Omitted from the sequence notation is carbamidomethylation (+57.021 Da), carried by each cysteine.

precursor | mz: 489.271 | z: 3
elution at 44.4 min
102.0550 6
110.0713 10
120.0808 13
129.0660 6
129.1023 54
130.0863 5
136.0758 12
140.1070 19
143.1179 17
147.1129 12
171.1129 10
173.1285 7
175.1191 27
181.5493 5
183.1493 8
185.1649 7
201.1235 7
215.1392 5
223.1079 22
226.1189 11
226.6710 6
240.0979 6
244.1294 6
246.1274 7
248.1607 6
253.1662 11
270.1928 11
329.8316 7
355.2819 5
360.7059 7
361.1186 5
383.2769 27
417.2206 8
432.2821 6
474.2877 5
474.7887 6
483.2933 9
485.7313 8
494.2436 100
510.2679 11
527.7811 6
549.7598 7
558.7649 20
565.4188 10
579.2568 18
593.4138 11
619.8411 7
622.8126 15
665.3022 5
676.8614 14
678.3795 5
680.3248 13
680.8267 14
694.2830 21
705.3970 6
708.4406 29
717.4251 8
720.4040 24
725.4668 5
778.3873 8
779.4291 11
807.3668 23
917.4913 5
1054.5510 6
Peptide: LNK(prop)HEENLK(prop)TK
ID confidence: 40%
Ion assignments:
147.1129: y1
248.1607: y2
432.2821: y3
917.4913: y7
1054.5510: y8
527.7811: y8++
619.8411: y9++
676.8614: y10++
129.1023: y1-H2O
130.0863: y1-NH3
102.0550: E immonium
110.0713: H immonium

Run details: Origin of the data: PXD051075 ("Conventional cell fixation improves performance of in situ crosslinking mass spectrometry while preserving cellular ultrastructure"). Species in the dataset: Escherichia coli and Homo sapiens. Conditions of this sample: strain: A549; material: cells; treatment: 4% formaldehyde fixation; dose: 1 mM labeling reagent; time: 30 min labeling; medium: Ham's F-12K with 10% FBS. Proteolytic enzyme: trypsin. Instrument and fragmentation method: Orbitrap Eclipse, HCD.